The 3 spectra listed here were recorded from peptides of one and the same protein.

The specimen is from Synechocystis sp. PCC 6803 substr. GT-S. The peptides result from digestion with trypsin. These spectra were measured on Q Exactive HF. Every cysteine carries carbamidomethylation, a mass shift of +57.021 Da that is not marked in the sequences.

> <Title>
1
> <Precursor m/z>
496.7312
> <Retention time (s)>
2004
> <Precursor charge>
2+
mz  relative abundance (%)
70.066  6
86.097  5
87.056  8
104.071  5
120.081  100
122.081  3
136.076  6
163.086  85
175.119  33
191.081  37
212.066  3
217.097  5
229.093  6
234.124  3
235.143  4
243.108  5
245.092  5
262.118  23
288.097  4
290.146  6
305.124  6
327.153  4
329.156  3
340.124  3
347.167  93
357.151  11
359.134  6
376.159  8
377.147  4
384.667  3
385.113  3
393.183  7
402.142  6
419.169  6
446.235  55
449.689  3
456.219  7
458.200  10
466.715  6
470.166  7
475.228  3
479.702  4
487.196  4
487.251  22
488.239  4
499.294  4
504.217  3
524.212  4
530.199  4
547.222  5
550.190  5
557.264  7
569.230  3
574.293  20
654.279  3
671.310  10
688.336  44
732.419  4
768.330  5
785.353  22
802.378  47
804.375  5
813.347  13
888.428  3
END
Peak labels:
120.081	immonium F
347.167	y3
163.086	a1
446.235	y4
802.378	y7
688.336	y6
191.081	b1
175.119	y1
785.353	y7-NH3
574.293	y5
357.151	int(NNQ)
671.310	y6-NH3
87.056	immonium N
557.264	y5-NH3
456.219	int(NNQV)
393.183	y7-NH3^2
305.124	b2
229.093	int(NN)
402.142	b3-NH3
419.169	b3
290.146	y2
547.222	b4
243.108	int(NQ)
288.097	b2-NH3
530.199	b4-NH3
329.156	y3-H2O
Matches:
1. (carb)-FNNQVGDR (strong, 85%)

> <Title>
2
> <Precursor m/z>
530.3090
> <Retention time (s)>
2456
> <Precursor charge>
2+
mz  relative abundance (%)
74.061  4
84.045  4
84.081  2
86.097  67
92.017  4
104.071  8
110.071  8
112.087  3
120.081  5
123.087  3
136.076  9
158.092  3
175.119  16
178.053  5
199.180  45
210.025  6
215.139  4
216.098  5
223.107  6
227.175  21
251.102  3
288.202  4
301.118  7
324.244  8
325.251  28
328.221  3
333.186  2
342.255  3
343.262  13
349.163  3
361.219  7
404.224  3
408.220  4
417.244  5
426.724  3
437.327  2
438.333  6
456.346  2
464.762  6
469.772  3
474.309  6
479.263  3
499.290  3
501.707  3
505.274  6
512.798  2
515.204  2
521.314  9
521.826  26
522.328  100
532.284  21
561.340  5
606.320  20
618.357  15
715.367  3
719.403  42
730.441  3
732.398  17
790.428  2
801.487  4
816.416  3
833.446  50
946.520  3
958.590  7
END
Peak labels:
86.097	immonium L/I
833.446	y8
199.180	a2
227.175	b2
732.398	y7
175.119	y1
618.357	y6
361.219	y3
464.762	y9-H2O^2
216.098	int(TN)
561.340	y5
74.061	immonium T
215.139	int(LT)
408.220	y8-H2O^2
112.087	immonium R-NH3
816.416	y8-NH3
328.221	b3
499.290	b5
158.092	y1-NH3
715.367	y7-NH3
Matches:
1. LLTNGSISVR (very strong, 99%)

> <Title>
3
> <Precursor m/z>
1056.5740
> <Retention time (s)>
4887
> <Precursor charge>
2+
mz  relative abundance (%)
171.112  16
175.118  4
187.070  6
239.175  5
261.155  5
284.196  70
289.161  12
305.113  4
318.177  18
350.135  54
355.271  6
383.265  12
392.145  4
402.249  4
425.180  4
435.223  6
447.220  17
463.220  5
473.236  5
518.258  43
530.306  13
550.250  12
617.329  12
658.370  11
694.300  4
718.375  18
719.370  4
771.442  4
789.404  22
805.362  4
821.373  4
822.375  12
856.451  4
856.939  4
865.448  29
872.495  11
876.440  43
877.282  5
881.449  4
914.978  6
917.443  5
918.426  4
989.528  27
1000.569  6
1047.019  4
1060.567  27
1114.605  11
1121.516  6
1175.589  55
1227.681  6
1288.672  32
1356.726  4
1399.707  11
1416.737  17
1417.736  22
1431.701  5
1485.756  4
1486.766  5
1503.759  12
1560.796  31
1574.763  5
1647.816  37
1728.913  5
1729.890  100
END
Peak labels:
1729.890	y14
284.196	b3
865.448	y14^2
171.112	b2
530.306	y4
383.265	b4
289.161	y2
1114.605	y9
872.495	y7
658.370	y5
1227.681	y10
355.271	a4
914.978	y15^2
1000.569	y8
473.236	int(VPFE)
1486.766	y12 13C
856.939	y14-NH3^2
1356.726	y11
856.451	y14-H2O^2
402.249	y3
1485.756	y12
771.442	y6
175.118	y1
Matches:
1. AVIVPFEQ(deam)LNQTLQQINR (very strong, 99%)

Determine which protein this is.
Phycobilisome 32.1 kDa linker polypeptide, phycocyanin-associated, rod 1 (cpcC1, P73203).

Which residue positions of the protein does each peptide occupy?
LLTNGSISVR (61-70), FNNQVGDR (153-160), AVIVPFEQLNQTLQQINR (260-277).

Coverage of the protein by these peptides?
Sequence coverage: 36/291 residues, 12%.